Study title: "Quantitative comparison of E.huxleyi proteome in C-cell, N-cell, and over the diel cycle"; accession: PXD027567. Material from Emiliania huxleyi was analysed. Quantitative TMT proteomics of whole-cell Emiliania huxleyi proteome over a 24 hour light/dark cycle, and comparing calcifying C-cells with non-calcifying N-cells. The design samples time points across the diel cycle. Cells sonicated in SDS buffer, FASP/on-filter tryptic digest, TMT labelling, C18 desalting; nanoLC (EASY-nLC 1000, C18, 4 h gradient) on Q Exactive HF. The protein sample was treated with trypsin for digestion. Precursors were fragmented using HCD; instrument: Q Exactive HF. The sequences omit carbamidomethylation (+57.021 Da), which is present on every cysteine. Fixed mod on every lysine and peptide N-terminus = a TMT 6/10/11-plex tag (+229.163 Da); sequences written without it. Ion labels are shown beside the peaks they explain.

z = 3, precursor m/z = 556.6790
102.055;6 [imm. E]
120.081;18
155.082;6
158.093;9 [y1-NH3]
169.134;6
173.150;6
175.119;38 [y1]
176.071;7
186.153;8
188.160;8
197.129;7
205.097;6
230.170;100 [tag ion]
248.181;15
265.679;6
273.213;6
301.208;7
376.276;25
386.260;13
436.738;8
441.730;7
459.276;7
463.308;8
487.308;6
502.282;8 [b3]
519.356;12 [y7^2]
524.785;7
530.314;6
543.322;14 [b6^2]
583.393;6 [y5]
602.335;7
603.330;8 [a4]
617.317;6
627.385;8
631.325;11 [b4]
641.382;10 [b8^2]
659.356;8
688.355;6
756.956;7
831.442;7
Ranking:
- GTNEPKPVVLR (high)
PTMs: only the fixed ones
Molecular formula: C69[13C]8H132N18[15N]2O20
Monoisotopic mass: 1667.0136 Da
Intensity explained: 48%
Bonds covered: 5 of 10
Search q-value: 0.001
Taxon: Emiliania huxleyi
Neutral mass: 1667.015 Da